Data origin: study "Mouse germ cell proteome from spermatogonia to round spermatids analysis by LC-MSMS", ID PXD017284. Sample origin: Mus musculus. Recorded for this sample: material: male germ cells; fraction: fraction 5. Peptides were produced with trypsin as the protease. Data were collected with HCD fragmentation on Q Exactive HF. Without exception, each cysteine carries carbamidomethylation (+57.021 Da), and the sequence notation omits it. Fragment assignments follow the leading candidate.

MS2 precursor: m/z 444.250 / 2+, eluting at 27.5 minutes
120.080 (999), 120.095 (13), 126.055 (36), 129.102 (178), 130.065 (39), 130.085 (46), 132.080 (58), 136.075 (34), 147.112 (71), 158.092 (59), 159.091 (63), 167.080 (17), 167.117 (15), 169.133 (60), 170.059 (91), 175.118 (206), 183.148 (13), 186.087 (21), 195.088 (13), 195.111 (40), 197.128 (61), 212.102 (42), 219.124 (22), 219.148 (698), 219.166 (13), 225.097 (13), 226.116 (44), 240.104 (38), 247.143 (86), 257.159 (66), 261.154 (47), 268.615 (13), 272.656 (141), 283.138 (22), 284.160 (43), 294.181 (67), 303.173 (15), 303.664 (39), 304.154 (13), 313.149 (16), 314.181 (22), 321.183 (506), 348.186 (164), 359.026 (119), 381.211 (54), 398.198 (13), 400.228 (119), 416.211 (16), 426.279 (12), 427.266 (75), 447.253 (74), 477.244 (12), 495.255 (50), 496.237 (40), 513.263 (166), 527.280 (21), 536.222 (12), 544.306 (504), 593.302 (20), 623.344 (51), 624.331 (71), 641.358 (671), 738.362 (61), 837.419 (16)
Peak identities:
y1	147.112
y2	261.154
y3	348.186
y4	447.253
y5	544.306
y5++	272.656
y6	641.358
y6++	321.183
b2	247.143
y1-H2O	129.102
y1-NH3	130.085
y5-NH3	527.280
y6-H2O	623.344
y6-NH3	624.331
a2	219.148
internal PP-CO	167.117
internal VP-CO	169.133
internal PP	195.111
internal VP	197.128
internal PVS	284.160
internal VPP	294.181
internal PPVS	381.211
internal PPVSN	495.255
Imm-F	120.080
Best hit: FVPPVSNK
How sure: firm, 99%
Modifications: none
Chemical formula: C42H66N10O11
Matched intensity: 73%
Cleavages seen: 6 of 7
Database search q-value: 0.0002
Protein's organism: Mus musculus
Order not fixed by the main ion series: F1-V2